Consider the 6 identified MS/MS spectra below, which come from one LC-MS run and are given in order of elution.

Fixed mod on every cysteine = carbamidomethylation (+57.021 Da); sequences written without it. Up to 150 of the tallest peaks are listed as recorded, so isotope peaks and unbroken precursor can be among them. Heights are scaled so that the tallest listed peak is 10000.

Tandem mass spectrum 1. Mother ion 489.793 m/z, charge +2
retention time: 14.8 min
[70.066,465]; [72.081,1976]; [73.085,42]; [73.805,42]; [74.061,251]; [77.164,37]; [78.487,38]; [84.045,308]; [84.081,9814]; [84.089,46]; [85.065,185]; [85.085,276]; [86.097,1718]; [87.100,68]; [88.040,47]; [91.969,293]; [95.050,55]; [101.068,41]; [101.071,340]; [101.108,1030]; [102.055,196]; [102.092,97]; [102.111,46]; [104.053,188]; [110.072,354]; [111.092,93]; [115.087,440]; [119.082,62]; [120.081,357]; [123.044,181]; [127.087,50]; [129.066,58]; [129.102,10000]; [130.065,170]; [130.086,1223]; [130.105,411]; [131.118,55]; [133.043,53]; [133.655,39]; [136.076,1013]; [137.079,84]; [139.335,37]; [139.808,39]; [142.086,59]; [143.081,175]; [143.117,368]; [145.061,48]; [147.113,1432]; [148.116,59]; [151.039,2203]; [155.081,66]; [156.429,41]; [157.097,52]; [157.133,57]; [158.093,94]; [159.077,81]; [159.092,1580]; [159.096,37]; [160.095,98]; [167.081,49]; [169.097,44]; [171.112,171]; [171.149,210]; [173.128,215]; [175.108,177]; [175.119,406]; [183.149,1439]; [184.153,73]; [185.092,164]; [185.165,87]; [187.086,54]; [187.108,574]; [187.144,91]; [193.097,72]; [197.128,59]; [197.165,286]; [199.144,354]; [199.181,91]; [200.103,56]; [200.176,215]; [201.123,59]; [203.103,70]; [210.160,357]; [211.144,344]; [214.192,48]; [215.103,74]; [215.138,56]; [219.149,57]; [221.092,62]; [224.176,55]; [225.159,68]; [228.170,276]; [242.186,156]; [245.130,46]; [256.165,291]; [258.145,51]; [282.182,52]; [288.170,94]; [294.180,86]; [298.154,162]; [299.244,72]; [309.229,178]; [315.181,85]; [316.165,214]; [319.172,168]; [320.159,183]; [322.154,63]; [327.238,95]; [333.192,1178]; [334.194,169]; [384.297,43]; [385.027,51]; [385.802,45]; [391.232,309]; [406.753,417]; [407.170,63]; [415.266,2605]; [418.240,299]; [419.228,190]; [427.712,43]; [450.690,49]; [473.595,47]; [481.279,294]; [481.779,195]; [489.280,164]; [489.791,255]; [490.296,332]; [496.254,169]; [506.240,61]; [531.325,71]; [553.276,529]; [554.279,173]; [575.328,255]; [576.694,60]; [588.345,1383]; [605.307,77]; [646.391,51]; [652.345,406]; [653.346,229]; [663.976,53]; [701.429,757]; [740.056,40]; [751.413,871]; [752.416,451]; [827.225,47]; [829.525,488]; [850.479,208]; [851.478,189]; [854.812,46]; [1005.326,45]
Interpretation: KVVVGYWK
Assignment confidence: firm, 99%
Theoretical neutral mass: 977.5698 Da | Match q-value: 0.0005
Matched peaks: 147.113 is y1, 333.192 is y2, 496.254 is y3, 553.276 is y4, 652.345 is y5, 751.413 is y6, 850.479 is y7, 228.170 is b2, 327.238 is b3, 646.391 is b6, 129.102 is y1-18, 130.086 is y1-17, 315.181 is y2-18, 316.165 is y2-17, 210.160 is b2-18, 211.144 is b2-17, 309.229 is b3-18, 101.108 is a1, 200.176 is a2, 299.244 is a3, 481.279 is parent-17(2+), 489.791 is parent(2+), 256.165 is internal-VVG, 320.159 is internal-VGY, 407.170 is internal-GYW, 419.228 is internal-VVGY, 506.240 is internal-VGYW, 72.081 is V immonium, 84.081 is K-17 immonium, 136.076 is Y immonium, 159.092 is W immonium, 73.085 is V immonium+i, 85.085 is K-17 immonium+i, 102.111 is a1+i, 130.105 is y1-18+i, 137.079 is Y immonium+i, 148.116 is y1+i, 160.095 is W immonium+i, 334.194 is y2+i, 481.779 is parent-17(2+)+i, 554.279 is y4+i, 653.346 is y5+i, 752.416 is y6+i, 851.478 is y7+i

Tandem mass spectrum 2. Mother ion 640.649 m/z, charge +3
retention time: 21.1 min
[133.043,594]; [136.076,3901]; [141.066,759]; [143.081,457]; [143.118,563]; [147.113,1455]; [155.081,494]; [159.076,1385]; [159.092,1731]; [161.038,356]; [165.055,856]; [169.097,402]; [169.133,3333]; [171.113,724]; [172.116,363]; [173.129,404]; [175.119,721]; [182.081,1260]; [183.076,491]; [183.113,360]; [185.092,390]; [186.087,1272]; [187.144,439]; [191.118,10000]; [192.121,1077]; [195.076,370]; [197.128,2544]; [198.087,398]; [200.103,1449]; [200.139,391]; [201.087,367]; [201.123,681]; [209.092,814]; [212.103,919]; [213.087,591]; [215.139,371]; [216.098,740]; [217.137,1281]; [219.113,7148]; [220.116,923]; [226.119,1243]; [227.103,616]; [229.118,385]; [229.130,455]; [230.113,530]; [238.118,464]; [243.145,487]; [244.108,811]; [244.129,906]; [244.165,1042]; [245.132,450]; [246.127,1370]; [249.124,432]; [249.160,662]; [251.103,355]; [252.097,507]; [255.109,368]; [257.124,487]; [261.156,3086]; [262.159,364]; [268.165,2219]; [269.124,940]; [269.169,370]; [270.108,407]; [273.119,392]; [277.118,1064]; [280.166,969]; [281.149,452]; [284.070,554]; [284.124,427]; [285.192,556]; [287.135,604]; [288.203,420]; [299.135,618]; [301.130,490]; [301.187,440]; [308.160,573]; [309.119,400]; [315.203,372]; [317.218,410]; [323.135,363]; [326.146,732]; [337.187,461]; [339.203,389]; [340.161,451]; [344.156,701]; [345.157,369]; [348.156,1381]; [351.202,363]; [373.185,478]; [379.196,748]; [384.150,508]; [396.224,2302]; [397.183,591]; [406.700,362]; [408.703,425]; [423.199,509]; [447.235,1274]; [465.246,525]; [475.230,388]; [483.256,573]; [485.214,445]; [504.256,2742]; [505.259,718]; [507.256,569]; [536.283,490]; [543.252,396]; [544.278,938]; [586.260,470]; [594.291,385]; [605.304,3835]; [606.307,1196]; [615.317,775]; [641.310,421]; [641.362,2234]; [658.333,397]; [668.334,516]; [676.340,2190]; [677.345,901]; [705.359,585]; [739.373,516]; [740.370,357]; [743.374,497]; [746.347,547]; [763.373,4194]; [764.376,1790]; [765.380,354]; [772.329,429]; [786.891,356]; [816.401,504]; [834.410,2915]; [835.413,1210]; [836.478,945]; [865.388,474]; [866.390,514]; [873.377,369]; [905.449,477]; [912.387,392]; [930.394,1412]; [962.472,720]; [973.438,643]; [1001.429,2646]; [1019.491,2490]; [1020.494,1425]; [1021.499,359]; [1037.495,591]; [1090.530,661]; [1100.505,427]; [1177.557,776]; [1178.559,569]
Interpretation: AFEPVAQSAGGAASATGWNK
Assignment confidence: firm, 99%
Theoretical neutral mass: 1918.9173 Da | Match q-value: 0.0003
Matched peaks: 147.113 is y1, 261.156 is y2, 447.235 is y3, 504.256 is y4, 605.304 is y5, 676.340 is y6, 763.373 is y7, 834.410 is y8, 905.449 is y9, 962.472 is y10, 1019.491 is y11, 1090.530 is y12, 1177.557 is y13, 786.891 is y17(2+), 219.113 is b2, 348.156 is b3, 544.278 is b5, 615.317 is b6, 743.374 is b7, 243.145 is y2-18, 244.129 is y2-17, 658.333 is y6-18, 746.347 is y7-17, 373.185 is y7-18(2+), 816.401 is y8-18, 408.703 is y8-18(2+), 191.118 is a2, 141.066 is internal-SA-18, 143.081 is internal-AA, 143.118 is internal-VA-28, 159.076 is internal-SA, 169.133 is internal-PV-28, 171.113 is internal-VA, 186.087 is internal-AGG, 197.128 is internal-PV, 198.087 is internal-QS-18, 200.103 is internal-AQ, 209.092 is internal-EP-18, 212.103 is internal-AAS-18, 216.098 is internal-QS, 227.103 is internal-EP, 230.113 is internal-AAS, 244.108 is internal-GW, 249.124 is internal-FE-28, 257.124 is internal-AGGA, 268.165 is internal-PVA, 269.124 is internal-AQS-18, 273.119 is internal-SAGG, 277.118 is internal-FE, 287.135 is internal-AQS, 301.130 is internal-WN, 344.156 is internal-QSAG, 345.157 is internal-TGW, 396.224 is internal-PVAQ, 483.256 is internal-PVAQS, 159.092 is W immonium, 192.121 is a2+i, 220.116 is b2+i, 262.159 is y2+i, 269.169 is internal-PVA+i, 505.259 is y4+i, 606.307 is y5+i, 677.345 is y6+i, 764.376 is y7+i, 765.380 is y7+2i, 835.413 is y8+i, 1020.494 is y11+i, 1021.499 is y11+2i, 1178.559 is y13+i

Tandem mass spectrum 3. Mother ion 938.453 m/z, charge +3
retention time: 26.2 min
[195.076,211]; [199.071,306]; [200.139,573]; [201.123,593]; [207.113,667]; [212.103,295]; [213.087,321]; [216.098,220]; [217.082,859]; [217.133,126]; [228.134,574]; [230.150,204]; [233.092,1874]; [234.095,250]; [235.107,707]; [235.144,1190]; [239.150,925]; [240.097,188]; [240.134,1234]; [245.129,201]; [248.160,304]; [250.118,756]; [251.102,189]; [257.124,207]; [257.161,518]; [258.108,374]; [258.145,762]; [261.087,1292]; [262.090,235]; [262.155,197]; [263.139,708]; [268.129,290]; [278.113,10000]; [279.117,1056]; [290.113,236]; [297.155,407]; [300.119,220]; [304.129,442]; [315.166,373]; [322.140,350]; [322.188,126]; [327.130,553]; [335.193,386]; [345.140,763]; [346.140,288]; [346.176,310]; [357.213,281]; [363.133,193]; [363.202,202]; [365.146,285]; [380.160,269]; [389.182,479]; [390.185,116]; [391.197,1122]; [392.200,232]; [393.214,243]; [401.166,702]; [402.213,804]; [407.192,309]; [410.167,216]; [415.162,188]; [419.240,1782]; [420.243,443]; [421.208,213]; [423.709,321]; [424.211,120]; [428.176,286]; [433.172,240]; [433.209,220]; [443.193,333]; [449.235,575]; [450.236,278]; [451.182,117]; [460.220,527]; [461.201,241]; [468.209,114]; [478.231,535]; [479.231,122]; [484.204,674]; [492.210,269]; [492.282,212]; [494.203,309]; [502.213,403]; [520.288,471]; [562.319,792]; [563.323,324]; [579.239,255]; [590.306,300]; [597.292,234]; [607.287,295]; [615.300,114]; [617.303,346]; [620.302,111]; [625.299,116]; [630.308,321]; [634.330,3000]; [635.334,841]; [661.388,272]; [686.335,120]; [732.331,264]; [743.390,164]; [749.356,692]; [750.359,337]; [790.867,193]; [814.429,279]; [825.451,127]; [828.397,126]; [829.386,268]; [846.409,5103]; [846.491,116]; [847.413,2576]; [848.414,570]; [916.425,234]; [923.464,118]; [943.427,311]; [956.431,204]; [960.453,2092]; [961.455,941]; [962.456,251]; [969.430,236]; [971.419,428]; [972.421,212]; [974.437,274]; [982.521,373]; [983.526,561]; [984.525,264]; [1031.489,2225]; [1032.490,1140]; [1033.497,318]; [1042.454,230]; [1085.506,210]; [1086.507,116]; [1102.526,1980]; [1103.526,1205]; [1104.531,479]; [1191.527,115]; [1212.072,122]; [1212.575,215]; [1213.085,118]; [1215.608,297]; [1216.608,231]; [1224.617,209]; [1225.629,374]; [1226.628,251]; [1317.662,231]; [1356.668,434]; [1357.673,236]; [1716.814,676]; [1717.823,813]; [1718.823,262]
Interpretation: YNISFSEQKPSTDTIAANPDNTPFR
Assignment confidence: firm, 99%
Theoretical neutral mass: 2812.3304 Da | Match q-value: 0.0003
Matched peaks: 322.188 is y2, 419.240 is y3, 520.288 is y4, 634.330 is y5, 749.356 is y6, 846.409 is y7, 423.709 is y7(2+), 960.453 is y8, 1031.489 is y9, 1102.526 is y10, 1215.608 is y11, 1716.814 is y16, 1212.072 is y22(2+), 278.113 is b2, 391.197 is b3, 478.231 is b4, 625.299 is b5, 969.430 is b8, 402.213 is y3-17, 617.303 is y5-17, 732.331 is y6-17, 828.397 is y7-18, 829.386 is y7-17, 943.427 is y8-17, 1085.506 is y10-17, 261.087 is b2-17, 460.220 is b4-18, 461.201 is b4-17, 607.287 is b5-18, 790.867 is b14-18(2+), 250.118 is a2, 363.202 is a3, 450.236 is a4, 199.071 is internal-SE-18, 200.139 is internal-NI-28, 201.123 is internal-IS, 207.113 is internal-SF-28, 212.103 is internal-NP, 213.087 is internal-PD, 216.098 is internal-NT, 217.082 is internal-SE, 217.133 is internal-PF-28, 228.134 is internal-NI, 235.107 is internal-SF, 240.097 is internal-EQ-18, 245.129 is internal-PF, 257.124 is internal-AAN, 257.161 is internal-QK, 258.108 is internal-EQ, 297.155 is internal-NIS-18, 304.129 is internal-SFS-18, 315.166 is internal-NIS, 322.140 is internal-SFS, 327.130 is internal-NPD, 345.140 is internal-SEQ, 346.176 is internal-TPF, 357.213 is internal-TIAA, 401.166 is internal-PSTD, 428.176 is internal-PDNT, 451.182 is internal-SFSE, 492.210 is internal-FSEQ, 502.213 is internal-PSTDT, 615.300 is internal-PSTDTI, 262.090 is b2-17+i, 279.117 is b2+i, 346.140 is internal-SEQ+i, 392.200 is b3+i, 420.243 is y3+i, 424.211 is y7(2+)+i, 479.231 is b4+i, 635.334 is y5+i, 750.359 is y6+i, 847.413 is y7+i, 848.414 is y7+2i, 961.455 is y8+i, 962.456 is y8+2i, 1032.490 is y9+i, 1033.497 is y9+2i, 1086.507 is y10-17+i, 1103.526 is y10+i, 1104.531 is y10+2i, 1212.575 is y22(2+)+i, 1213.085 is y22(2+)+2i, 1216.608 is y11+i, 1717.823 is y16+i, 1718.823 is y16+2i

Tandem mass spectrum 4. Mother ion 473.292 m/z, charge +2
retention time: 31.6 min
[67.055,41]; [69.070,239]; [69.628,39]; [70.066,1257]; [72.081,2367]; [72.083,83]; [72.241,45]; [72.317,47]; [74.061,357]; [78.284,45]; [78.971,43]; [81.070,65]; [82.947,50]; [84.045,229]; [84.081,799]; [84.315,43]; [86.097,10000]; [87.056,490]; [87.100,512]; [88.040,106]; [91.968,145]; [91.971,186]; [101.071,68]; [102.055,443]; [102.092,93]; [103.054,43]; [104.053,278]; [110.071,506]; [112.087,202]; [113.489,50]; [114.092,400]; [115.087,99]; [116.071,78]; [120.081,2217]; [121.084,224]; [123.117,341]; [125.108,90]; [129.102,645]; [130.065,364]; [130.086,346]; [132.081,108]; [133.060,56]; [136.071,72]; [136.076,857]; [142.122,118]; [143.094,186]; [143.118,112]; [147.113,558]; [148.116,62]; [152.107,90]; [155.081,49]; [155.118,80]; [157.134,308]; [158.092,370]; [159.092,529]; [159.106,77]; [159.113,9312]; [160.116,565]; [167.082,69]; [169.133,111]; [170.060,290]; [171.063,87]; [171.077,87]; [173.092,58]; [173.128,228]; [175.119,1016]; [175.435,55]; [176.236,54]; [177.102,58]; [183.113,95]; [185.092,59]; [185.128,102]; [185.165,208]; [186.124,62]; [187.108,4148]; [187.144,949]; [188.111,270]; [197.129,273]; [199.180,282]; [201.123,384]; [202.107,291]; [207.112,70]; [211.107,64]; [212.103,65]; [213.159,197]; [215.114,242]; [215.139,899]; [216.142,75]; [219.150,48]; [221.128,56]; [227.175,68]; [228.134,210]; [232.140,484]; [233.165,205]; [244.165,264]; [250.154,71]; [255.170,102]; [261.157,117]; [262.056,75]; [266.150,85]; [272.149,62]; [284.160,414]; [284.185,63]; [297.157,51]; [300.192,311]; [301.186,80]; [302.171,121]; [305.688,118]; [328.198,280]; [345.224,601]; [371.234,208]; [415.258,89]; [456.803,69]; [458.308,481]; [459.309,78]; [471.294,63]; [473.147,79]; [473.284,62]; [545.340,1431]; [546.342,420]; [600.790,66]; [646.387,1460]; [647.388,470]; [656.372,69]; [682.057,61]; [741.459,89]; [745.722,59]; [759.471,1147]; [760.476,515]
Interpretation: SVLTSILGR
Assignment confidence: firm, 99%
Theoretical neutral mass: 944.5655 Da | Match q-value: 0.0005
Matched peaks: 175.119 is y1, 232.140 is y2, 345.224 is y3, 458.308 is y4, 545.340 is y5, 646.387 is y6, 759.471 is y7, 187.108 is b2, 300.192 is b3, 158.092 is y1-17, 215.114 is y2-17, 328.198 is y3-17, 741.459 is y7-18, 371.234 is y7-18(2+), 159.113 is a2, 173.128 is internal-SI-28, 183.113 is internal-SI-18, 185.165 is internal-VL-28, 187.144 is internal-LT-28, 197.129 is internal-LT-18, 199.180 is internal-IL-28, 201.123 is internal-SI, 213.159 is internal-VL, 215.139 is internal-LT, 227.175 is internal-IL, 284.160 is internal-LTS-18, 302.171 is internal-LTS, 415.258 is internal-LTSI, 72.081 is V immonium, 74.061 is T immonium, 86.097 is L/I immonium, 112.087 is R-17 immonium, 87.100 is L/I immonium+i, 160.116 is a2+i, 188.111 is b2+i, 216.142 is internal-LT+i, 459.309 is y4+i, 546.342 is y5+i, 647.388 is y6+i, 760.476 is y7+i

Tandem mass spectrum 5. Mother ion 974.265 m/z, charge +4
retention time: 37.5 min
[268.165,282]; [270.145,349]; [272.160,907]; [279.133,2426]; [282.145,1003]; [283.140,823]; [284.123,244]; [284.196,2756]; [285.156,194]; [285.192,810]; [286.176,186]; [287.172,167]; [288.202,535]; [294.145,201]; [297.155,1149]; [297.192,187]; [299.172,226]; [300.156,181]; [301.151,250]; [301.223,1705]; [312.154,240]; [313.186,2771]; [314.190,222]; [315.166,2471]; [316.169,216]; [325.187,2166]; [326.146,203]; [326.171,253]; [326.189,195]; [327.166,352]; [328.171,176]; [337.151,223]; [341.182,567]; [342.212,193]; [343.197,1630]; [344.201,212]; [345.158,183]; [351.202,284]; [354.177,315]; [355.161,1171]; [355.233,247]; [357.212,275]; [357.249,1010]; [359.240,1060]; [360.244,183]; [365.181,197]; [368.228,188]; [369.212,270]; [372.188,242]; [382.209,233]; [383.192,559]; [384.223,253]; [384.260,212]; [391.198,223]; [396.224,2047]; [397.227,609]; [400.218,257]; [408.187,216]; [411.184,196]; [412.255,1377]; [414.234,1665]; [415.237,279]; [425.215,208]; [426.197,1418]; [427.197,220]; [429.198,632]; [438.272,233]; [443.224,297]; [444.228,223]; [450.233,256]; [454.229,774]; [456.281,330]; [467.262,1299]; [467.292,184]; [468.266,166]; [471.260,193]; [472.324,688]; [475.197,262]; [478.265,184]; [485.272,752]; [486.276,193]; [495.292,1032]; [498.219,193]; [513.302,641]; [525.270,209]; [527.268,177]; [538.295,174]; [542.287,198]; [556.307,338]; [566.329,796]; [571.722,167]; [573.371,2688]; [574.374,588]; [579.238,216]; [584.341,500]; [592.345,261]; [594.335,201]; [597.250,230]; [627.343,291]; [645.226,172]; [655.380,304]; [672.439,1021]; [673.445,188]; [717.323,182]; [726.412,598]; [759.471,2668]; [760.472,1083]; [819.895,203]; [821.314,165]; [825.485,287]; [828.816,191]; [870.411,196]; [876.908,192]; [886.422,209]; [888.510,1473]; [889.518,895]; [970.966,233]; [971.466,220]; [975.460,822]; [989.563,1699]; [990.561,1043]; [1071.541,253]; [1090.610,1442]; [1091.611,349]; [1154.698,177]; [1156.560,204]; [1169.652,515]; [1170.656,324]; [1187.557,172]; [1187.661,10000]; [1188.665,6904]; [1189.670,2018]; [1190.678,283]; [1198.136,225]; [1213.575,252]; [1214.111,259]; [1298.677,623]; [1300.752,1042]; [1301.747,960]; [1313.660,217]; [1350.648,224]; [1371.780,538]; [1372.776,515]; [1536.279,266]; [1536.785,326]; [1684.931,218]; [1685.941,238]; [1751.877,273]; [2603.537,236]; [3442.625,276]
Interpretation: VALQTAAAVMGGTQSLHTNSRDEALALPTTESVTIALR
Assignment confidence: firm, 99%
Theoretical neutral mass: 3893.0317 Da | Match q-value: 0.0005
Matched peaks: 288.202 is y2, 359.240 is y3, 472.324 is y4, 573.371 is y5, 672.439 is y6, 759.471 is y7, 888.510 is y8, 989.563 is y9, 1090.610 is y10, 1187.661 is y11, 594.335 is y11(2+), 1300.752 is y12, 1371.780 is y13, 1198.136 is y22(2+), 284.196 is b3, 412.255 is b4, 513.302 is b5, 584.341 is b6, 655.380 is b7, 726.412 is b8, 825.485 is b9, 342.212 is y3-17, 1169.652 is y11-18, 566.329 is b6-18, 384.260 is a4, 1298.677 is parent(3+), 268.165 is internal-TIA-18, 282.145 is internal-PTT-18, 283.140 is internal-QTA-18, 286.176 is internal-TIA, 300.156 is internal-PTT, 301.151 is internal-QTA, 313.186 is internal-ALQ, 315.166 is internal-TAAA, 325.187 is internal-LQT-18, 343.197 is internal-LQT, 345.158 is internal-VMGG, 372.188 is internal-QTAA, 414.234 is internal-ALQT, 429.198 is internal-DEAL, 314.190 is internal-ALQ+i, 316.169 is internal-TAAA+i, 326.189 is internal-LQT-18+i, 344.201 is internal-LQT+i, 360.244 is y3+i, 415.237 is internal-ALQT+i, 574.374 is y5+i, 673.445 is y6+i, 760.472 is y7+i, 889.518 is y8+i, 990.561 is y9+i, 1091.611 is y10+i, 1170.656 is y11-18+i, 1188.665 is y11+i, 1189.670 is y11+2i, 1190.678 is y11+3i, 1301.747 is y12+i, 1372.776 is y13+i

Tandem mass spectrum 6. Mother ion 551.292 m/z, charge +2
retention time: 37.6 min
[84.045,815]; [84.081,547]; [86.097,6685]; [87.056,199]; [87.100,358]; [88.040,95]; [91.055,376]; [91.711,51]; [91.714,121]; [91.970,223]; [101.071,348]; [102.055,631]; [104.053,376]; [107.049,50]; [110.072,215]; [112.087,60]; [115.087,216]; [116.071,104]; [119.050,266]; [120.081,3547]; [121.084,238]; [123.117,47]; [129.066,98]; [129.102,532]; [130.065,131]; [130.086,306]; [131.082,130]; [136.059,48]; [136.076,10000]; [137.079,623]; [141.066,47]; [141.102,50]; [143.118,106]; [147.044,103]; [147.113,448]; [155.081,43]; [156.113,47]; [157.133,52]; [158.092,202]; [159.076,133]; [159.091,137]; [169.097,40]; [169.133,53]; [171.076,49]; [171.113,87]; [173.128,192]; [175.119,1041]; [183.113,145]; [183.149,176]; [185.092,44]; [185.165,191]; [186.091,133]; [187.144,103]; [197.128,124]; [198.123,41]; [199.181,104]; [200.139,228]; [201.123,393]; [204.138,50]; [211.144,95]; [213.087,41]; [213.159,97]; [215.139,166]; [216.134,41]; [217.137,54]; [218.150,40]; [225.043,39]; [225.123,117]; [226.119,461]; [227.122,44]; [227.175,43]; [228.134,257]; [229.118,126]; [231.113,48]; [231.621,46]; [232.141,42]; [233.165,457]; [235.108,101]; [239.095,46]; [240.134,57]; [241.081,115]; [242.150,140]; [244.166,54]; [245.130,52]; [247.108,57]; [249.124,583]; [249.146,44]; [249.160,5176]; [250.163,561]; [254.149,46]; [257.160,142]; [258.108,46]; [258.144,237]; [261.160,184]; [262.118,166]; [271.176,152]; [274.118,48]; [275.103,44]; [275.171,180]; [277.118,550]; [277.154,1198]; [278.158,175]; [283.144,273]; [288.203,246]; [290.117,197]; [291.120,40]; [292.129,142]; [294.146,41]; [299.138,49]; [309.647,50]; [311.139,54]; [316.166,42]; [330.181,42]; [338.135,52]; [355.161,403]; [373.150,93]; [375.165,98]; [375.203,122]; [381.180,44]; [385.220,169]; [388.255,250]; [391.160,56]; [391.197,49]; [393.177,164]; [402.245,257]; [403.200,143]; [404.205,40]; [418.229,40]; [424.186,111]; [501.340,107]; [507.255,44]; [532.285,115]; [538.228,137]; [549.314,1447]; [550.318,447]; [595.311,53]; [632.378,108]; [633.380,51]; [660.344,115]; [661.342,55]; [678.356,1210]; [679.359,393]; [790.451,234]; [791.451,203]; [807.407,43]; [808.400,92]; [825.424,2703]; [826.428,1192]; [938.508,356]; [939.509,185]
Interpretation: YLFEFNIR
Assignment confidence: firm, 99%
Theoretical neutral mass: 1100.5655 Da | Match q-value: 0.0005
Matched peaks: 175.119 is y1, 288.203 is y2, 402.245 is y3, 549.314 is y4, 678.356 is y5, 825.424 is y6, 938.508 is y7, 277.154 is b2, 158.092 is y1-17, 271.176 is y2-17, 385.220 is y3-17, 532.285 is y4-17, 660.344 is y5-18, 807.407 is y6-18, 808.400 is y6-17, 249.160 is a2, 200.139 is internal-NI-28, 228.134 is internal-NI, 233.165 is internal-LF-28, 249.124 is internal-FE-28, 261.160 is internal-LF, 262.118 is internal-FN, 277.118 is internal-FE, 373.150 is internal-EFN-18, 375.203 is internal-FNI, 391.160 is internal-EFN, 424.186 is internal-FEF, 538.228 is internal-FEFN, 84.045 is E-18 immonium, 86.097 is L/I immonium, 87.056 is N immonium, 102.055 is E immonium, 112.087 is R-17 immonium, 120.081 is F immonium, 136.076 is Y immonium, 87.100 is L/I immonium+i, 121.084 is F immonium+i, 137.079 is Y immonium+i, 250.163 is a2+i, 278.158 is b2+i, 550.318 is y4+i, 661.342 is y5-18+i, 679.359 is y5+i, 826.428 is y6+i, 939.509 is y7+i

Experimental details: The digestion used trypsin. MS2 spectra: HCD, acquired on Q Exactive.